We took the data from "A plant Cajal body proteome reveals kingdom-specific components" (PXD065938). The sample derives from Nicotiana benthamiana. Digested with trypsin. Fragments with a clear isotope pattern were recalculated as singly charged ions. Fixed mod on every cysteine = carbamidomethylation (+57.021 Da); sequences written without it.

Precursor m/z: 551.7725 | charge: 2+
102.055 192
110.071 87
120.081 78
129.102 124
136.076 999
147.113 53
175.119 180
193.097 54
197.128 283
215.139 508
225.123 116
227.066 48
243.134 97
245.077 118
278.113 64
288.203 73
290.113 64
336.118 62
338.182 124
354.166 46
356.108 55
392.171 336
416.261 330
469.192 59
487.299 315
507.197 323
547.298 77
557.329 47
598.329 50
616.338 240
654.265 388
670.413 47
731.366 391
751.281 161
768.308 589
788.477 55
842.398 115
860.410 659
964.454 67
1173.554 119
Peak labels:
102.055  a1
175.119  y1
215.139  a2
225.123  b2-18
227.066  int. ED-18
243.134  b2
245.077  int. ED
288.203  y2
354.166  b3-18
416.261  y4
469.192  b4-18
487.299  y5
598.329  y6-18
616.338  y6
731.366  y7
842.398  y8-18
860.410  y8
First choice: EIEDEAGALR
P(correct): 99%
Other contenders: nothing close
Mods: none
Elemental formula: C45H75N13O19
Share of listed intensity explained: 45%
Bonds covered: 7 of 9
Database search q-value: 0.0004
Residues whose order the peaks leave open: E1-I2, G7-A8